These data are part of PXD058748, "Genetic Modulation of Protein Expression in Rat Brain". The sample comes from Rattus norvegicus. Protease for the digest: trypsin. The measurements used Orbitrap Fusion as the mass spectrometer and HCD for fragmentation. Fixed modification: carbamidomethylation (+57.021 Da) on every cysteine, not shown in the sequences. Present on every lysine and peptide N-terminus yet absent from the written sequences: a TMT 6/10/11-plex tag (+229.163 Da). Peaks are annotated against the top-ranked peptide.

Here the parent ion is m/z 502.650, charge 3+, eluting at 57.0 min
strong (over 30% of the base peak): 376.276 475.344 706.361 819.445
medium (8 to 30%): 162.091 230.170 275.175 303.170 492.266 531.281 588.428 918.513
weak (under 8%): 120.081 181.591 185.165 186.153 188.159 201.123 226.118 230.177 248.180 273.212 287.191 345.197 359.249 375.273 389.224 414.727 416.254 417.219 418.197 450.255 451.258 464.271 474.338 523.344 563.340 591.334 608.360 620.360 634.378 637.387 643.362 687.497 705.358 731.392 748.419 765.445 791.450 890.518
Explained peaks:
376.276,y1+
475.344,y2+
588.428,y3+
687.497,y4+
345.197,b1+
492.266,b2+
591.334,b3+
706.361,b4+
819.445,b5+
918.513,b6+
359.249,y1-NH3+
464.271,a2+
563.340,a3+
791.450,a5+
890.518,a6+
120.081,immonium F
230.170,whole tag
Candidate sequences:
1) DFVDLVLVK (0.99)
PTMs: only the fixed ones | Elemental formula: C66[13C]8H122N12[15N]2O18 | Calculated mass: 1504.9271 Da | Share of listed intensity explained: 71% | Bond coverage: 8 of 8